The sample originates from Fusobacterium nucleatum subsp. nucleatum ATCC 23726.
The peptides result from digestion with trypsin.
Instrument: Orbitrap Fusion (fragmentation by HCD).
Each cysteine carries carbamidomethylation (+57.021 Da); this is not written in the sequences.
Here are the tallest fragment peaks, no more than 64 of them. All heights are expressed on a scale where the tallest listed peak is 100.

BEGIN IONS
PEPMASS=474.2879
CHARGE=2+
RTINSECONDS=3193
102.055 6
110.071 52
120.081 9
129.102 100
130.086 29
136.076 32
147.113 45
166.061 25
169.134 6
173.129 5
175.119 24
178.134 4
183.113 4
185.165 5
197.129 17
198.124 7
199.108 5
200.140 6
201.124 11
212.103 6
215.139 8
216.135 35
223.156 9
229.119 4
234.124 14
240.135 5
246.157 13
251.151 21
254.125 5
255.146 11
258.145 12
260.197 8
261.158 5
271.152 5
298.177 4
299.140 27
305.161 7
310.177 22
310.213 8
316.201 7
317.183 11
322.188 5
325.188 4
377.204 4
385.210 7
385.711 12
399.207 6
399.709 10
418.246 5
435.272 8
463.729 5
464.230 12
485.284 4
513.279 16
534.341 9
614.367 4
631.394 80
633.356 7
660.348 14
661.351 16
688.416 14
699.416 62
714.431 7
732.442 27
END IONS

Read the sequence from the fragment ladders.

With a charge of 2+, the precursor at m/z 474.2879 amounts to 946.561 Da as a neutral molecule.

y series from the C-terminal end, starting value H2O + H+ (19.018):
y1 175.119: +156.101 = R
y2 322.188: +147.069 = F
y3 435.272: +113.084 = L/I
y4 534.341: +99.069 = V
y5 631.394: +97.053 = P
y6 732.442: +101.048 = T
Step from the final y ion to the whole peptide (MH+): 215.13 = possibly K + S

From a start of one proton (1.007), the b ions read from the N-terminal end:
b2 216.135: +215.128 = possibly K + S
b3 317.183: +101.048 = T

Sequence with mass gaps: (215.128 Da)TPVLFR. L is written for L/I.

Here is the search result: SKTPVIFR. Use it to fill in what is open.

- SK: calculated 215.127, observed 215.128
Calculated mass 946.560 Da; observed 946.561 Da.

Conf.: very strong, 99%
Annotation:
mz,ion
120.081,Imm-F
175.119,y1
198.124,b2-H2O
199.108,b2-NH3
216.135,b2
298.177,int TPV
305.161,y2-NH3
310.213,int PVI
316.201,y5^2
317.183,b3
322.188,y2
418.246,y3-NH3
435.272,y3
534.341,y4
614.367,y5-NH3
631.394,y5
714.431,y6-H2O
732.442,y6